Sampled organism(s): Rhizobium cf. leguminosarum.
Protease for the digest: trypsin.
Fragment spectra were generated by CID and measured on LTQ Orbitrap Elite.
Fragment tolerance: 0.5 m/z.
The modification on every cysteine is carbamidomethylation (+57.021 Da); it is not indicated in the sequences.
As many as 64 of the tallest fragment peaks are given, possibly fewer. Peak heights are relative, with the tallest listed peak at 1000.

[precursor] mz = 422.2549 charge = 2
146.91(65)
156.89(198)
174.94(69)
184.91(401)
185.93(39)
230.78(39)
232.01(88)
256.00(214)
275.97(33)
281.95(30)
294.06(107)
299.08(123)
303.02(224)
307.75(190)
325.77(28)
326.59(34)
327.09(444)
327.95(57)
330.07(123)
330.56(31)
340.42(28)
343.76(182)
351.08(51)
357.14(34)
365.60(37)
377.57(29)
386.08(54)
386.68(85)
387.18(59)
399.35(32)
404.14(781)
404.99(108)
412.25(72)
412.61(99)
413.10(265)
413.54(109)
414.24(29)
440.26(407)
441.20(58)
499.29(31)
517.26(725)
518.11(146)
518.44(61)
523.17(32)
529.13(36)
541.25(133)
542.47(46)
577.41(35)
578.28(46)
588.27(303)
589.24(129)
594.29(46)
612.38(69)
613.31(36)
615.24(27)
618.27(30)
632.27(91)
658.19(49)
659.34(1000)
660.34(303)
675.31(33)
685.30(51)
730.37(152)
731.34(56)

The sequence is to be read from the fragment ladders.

The precursor has m/z 422.2549 and charge 2+, which gives a neutral mass of 842.495 Da.

y series, C-terminal residue first, counted from water plus a proton (19.018):
y2 232.01: +212.99 = perhaps G + R, or N + V (order unknown)
y3 303.02: +71.01 = A
y4 404.14: +101.12 = T
y5 517.26: +113.12 = L/I
y6 588.27: +71.01 = A
y7 659.34: +71.07 = A
y8 730.37: +71.03 = A
MH+ minus the last y ion: 113.13 = L/I

The b series goes from the N-terminus, and its starting value is a proton (1.007):
b2 184.91: +183.90 = perhaps A + L/I, or P + S (order unknown)
b3 256.00: +71.09 = A
b4 327.09: +71.09 = A
b5 440.26: +113.17 = L/I
b6 541.25: +100.99 = T
b7 612.38: +71.13 = A
Last b -> MH+ - H2O (whole peptide): 213.11 = perhaps G + R, or N + V (order unknown)

These singly charged ions give only part of the sequence: LAAALTA(212.99 Da). L = Leu or Ile.

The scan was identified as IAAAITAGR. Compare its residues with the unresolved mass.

GR accounts for the 212.99 gap (calc. 213.123).
Calculated mass 842.497 Da; observed 842.495 Da.

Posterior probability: 0.98
Interpreted peaks: y2 +GR 232.01 | y3 +A 303.02 | y4 +T 404.14 | y5 +I 517.26 | y6 +A 588.27 | y7 +A 659.34 | y7^2 330.07 | y8 +A 730.37 | b2 +IA 184.91 | b3 +A 256.00 | b4 +A 327.09 | b5 +I 440.26 | b6 +T 541.25 | b7 +A 612.38 | y4-H2O 386.08 | y4-NH3 387.18 | y5-H2O 499.29 | b6-H2O 523.17 | b7-H2O 594.29 | a4 299.08 | a5 412.25 | precursor-H2O^2 413.10 | y4+i 404.99 | b5+i 441.20 | y5+i 518.11 | y6+i 589.24 | b7+i 613.31 | y7+i 660.34 | y8+i 731.34